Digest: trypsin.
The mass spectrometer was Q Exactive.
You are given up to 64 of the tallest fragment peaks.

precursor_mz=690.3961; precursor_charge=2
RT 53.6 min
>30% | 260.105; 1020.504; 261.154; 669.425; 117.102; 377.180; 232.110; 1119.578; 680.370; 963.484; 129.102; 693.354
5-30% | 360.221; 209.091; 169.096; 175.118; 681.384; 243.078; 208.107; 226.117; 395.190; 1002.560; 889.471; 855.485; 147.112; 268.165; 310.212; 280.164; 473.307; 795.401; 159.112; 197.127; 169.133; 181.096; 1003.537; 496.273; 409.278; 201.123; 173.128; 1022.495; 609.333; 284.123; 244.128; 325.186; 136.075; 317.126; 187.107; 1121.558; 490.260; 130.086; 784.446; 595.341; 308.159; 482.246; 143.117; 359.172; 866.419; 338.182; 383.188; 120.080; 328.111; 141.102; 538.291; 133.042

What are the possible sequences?
1. QPVSLADPVLVNK (confident)

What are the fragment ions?
129.102 y1-H2O
130.086 y1-NH3
147.112 y1
208.107 b2-H2O
209.091 b2-NH3
226.117 b2
244.128 y2-NH3
261.154 y2
284.123 internal ADP
308.159 b3-NH3
310.212 internal PVL
325.186 b3
360.221 y3
383.188 internal ADPV
395.190 b4-NH3
409.278 internal PVLV
473.307 y4
669.425 y6
681.384 p-H2O²⁺
693.354 b7-H2O
784.446 y7
855.485 y8
889.471 b9-H2O
1002.560 b10-H2O
1003.537 b10-NH3
Another precursor seems to contribute: VC(+57.02)VGPADAALSYR/2 at m/z 689.84, with y1 175.118, b2 260.105, y2 338.182, b3 359.172, y4 538.291, y5 609.333, y6 680.370, y9 963.484, y10 1020.504, y11 1119.578